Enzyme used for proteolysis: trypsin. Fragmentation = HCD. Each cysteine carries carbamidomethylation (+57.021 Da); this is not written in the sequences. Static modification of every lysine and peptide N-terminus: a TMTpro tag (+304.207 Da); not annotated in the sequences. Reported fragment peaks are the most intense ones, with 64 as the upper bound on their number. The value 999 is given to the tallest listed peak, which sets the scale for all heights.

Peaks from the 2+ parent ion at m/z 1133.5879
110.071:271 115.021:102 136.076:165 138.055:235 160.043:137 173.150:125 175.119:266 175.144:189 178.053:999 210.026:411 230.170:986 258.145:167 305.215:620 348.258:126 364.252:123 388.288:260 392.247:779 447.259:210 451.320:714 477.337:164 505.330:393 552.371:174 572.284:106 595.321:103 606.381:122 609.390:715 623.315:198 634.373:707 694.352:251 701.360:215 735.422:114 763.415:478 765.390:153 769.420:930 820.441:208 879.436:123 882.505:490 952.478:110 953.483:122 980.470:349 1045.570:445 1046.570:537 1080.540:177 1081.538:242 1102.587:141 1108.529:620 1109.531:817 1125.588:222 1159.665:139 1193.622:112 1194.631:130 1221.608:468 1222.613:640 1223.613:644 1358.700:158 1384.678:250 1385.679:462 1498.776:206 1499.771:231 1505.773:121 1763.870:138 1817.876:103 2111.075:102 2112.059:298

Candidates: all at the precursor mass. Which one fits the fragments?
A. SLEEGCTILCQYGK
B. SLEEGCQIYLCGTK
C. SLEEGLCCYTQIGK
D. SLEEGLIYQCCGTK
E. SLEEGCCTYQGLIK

Option B: SLEEGCQIYLCGTK.

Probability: 0.99
Fragment annotation:
imm(Y)	136.076
tag ion	305.215
a1+	364.252
b1+	392.247
y1+	451.320
a2+	477.337
b2+	505.330
y2+	552.371
a3+	606.381
y3+	609.390
b3+	634.373
a4+	735.422
b4+	763.415
y4+	769.420
b5+	820.441
y5+	882.505
a6+	952.478
a6+ M+1	953.483
b6+	980.470
y6+	1045.570
y6+ M+1	1046.570
a7+	1080.540
b7+	1108.529
b7+ M+1	1109.531
a8+	1193.622
a8+ M+1	1194.631
b8+	1221.608
b8+ M+1	1222.613
b8+ M+2	1223.613
b9+	1384.678